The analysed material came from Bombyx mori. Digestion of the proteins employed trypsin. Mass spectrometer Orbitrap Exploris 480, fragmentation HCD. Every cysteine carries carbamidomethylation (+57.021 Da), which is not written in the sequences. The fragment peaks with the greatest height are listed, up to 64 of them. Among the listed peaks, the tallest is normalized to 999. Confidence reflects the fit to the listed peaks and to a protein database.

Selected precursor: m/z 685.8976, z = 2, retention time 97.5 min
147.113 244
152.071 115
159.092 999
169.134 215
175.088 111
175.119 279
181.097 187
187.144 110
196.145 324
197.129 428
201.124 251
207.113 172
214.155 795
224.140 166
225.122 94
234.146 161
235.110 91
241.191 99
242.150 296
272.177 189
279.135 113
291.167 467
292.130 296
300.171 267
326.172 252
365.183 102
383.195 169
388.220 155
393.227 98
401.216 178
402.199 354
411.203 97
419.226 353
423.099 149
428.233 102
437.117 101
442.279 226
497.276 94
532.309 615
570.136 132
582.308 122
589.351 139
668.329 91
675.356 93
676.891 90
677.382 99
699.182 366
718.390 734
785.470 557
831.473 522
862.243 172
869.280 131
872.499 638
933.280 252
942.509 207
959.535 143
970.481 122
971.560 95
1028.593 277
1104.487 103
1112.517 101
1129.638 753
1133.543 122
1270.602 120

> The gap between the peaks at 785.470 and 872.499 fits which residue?
A gap of 87.029 fits serine (S), residue mass 87.032.

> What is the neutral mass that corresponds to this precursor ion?
The value is 1369.781 Da, the product of (m/z − 1.00728) and 2.

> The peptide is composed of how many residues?
Number of residues: 13.

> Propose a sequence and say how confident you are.
1) QITGVSPVFPLGR (90%)

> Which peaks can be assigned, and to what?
[(175.119, "y1"), (442.279, "y4"), (589.351, "y5"), (785.470, "y7"), (872.499, "y8"), (971.560, "y9"), (1028.593, "y10"), (1129.638, "y11"), (242.150, "b2"), (224.140, "b2-18"), (225.122, "b2-17"), (326.172, "b3-17"), (383.195, "b4-17"), (214.155, "a2"), (676.891, "precursor-18^2+"), (677.382, "precursor-17^2+")]